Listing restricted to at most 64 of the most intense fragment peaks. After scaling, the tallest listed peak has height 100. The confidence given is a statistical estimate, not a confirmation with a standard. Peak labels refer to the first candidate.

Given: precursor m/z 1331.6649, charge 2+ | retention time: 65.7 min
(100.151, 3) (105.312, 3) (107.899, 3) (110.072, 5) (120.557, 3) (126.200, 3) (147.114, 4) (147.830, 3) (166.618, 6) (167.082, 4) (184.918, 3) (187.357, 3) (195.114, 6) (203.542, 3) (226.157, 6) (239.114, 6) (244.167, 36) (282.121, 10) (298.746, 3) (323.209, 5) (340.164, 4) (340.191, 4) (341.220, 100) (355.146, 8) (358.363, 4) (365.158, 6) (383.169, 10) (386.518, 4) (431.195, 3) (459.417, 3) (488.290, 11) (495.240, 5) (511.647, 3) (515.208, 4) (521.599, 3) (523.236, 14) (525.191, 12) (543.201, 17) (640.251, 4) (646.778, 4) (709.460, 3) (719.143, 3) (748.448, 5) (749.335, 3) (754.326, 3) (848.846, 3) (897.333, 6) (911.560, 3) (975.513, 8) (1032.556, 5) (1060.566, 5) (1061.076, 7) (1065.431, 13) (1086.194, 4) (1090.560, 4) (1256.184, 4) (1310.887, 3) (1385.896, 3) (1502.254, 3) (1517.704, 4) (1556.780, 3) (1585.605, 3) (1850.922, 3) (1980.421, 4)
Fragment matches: 147.11 y1 +K, 244.17 y2 +P, 341.22 y3 +P, 488.29 y4 +F, 748.45 y6 +FL, 1060.57 y20(2+), 282.12 b2 +[+43.0058]-TH, 383.17 b3 +T, 543.20 b4 +C[+57.0215], 640.25 b5 +P, 897.33 b7 +PC[+57.0215], 1065.43 b9 +PA, 1517.70 b13, 226.16 y2-H2O, 323.21 y3-H2O, 365.16 b3-H2O, 525.19 b4-H2O, 515.21 a4, 195.11 int. PP, 239.11 int. HT, 340.19 int. PEL, 355.15 int. C[+57.0215]PP, 523.24 int. PPC[+57.0215]PA, 110.07 Imm-H, 1061.08 y20(2+) isotope
Matches:
  [+43.0058]-THTC[+57.0215]PPC[+57.0215]PAPELLGGPSVFLFPPK: 0.99
Mods: carbamylation on the N-terminus, carbamidomethylation on C4 and carbamidomethylation on C7 | Calculated mass: 2661.3084 Da | Error: +2.6 ppm | Residues whose order the peaks leave open: T1-H2, P6-C7, P8-A9, P10-L13, G14-V18, F19-L20

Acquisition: The sample was obtained from Homo sapiens. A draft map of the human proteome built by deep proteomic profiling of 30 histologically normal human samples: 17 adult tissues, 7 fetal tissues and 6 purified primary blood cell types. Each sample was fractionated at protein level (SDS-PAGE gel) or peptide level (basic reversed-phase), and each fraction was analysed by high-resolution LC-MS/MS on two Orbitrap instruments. Experimental condition: clinical group: histologically normal; time: adult; material: heart; extract: basic reversed-phase peptide fractionation; method: basic reversed-phase fractionation, LTQ Orbitrap Velos; fraction: 17. enzyme=trypsin. Fragmentation technique: HCD.